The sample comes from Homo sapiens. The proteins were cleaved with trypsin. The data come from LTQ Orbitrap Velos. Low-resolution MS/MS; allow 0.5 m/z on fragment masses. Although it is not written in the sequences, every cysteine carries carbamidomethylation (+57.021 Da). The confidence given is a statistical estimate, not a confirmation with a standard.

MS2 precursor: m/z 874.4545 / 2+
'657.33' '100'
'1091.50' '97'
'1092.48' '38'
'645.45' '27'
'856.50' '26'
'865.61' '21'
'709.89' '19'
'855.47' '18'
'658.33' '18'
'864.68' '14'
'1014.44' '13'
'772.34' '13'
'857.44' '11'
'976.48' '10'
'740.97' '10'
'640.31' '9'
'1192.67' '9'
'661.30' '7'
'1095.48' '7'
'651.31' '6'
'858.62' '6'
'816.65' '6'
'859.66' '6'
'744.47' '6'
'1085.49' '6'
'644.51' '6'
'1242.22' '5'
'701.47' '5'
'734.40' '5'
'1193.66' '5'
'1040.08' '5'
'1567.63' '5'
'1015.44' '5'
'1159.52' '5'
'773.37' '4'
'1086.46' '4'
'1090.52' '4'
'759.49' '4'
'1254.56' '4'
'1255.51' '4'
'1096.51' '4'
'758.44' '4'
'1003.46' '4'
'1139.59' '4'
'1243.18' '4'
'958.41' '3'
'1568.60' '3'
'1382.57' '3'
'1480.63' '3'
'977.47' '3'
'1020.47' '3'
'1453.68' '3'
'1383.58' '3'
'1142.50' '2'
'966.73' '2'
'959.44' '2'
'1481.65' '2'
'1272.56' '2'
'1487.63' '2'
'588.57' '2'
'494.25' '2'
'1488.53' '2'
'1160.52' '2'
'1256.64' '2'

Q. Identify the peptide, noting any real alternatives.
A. SLEELR(+6.02)LEDYQANR(+6.02)
How sure: firm

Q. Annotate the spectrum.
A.
- 494.25: y4
- 657.33: y5
- 772.34: y6
- 1014.44: y8
- 645.45: y10++
- 709.89: y11++
- 734.40: b6
- 976.48: b8
- 1091.50: b9
- 1254.56: b10
- 1382.57: b11
- 1453.68: b12
- 1567.63: b13
- 640.31: y5-NH3
- 1159.52: y9-NH3
- 1272.56: y10-NH3
- 958.41: b8-H2O
- 865.61: p-H2O++
- 658.33: y5 M+1
- 773.37: y6 M+1
- 977.47: b8 M+1
- 1015.44: y8 M+1
- 1092.48: b9 M+1
- 1160.52: y9-NH3 M+1
- 1255.51: b10 M+1
- 1383.58: b11 M+1
- 1568.60: b13 M+1

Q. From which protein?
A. Nuclear pore complex protein Nup98-Nup96 (NUP98, P52948), residues 199 to 212.

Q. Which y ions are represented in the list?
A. y4, y5, y6, y8, y10 and y11.